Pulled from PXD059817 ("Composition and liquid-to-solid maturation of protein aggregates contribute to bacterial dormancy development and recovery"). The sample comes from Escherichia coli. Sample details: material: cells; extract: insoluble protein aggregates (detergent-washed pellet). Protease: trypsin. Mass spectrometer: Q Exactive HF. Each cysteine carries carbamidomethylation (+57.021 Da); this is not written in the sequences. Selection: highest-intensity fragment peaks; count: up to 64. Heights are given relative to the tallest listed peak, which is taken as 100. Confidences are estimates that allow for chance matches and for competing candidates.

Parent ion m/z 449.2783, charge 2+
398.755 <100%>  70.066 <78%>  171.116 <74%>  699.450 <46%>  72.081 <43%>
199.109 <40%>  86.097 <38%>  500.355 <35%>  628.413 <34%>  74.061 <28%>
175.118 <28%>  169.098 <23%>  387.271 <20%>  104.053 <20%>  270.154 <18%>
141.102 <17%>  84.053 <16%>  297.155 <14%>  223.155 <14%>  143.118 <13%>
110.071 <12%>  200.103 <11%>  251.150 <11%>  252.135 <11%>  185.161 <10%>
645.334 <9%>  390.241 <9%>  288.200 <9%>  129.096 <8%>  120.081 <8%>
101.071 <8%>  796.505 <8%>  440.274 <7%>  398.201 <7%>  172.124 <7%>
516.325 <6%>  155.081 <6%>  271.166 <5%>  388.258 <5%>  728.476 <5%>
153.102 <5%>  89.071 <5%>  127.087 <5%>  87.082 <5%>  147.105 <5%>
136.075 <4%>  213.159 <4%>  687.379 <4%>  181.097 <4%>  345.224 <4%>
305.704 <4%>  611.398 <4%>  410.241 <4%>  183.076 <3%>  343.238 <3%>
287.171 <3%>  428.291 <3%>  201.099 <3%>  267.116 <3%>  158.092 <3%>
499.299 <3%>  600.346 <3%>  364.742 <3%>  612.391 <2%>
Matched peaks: 70.066 P immonium; 72.081 V immonium; 74.061 a(1); 86.097 L/I immonium; 101.071 Q immonium; 141.102 int PA-CO; 158.092 y(1)-NH3; 169.098 int PA; 175.118 y(1); 181.097 b(2)-H2O; 199.109 b(2); 200.103 int AQ; 213.159 int IV; 252.135 b(3)-H2O; 288.200 y(2); 297.155 int PAQ; 387.271 y(3); 390.241 y(7)-NH3++; 398.201 b(4); 398.755 y(7)++; 410.241 int PAQI; 440.274 precursor-H2O++; 500.355 y(4); 628.413 y(5); 699.450 y(6); 796.505 y(7)
Ranked matches:
#1 TPAQIVIR	99%
PTMs: none | Theoretical neutral mass: 896.5444 Da | Error: -2.6 ppm | Backbone bonds with an ion: 7 of 7 | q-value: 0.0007 | Organism: Escherichia coli | Observed mass: 896.542 Da | Residues the ladder does not order: none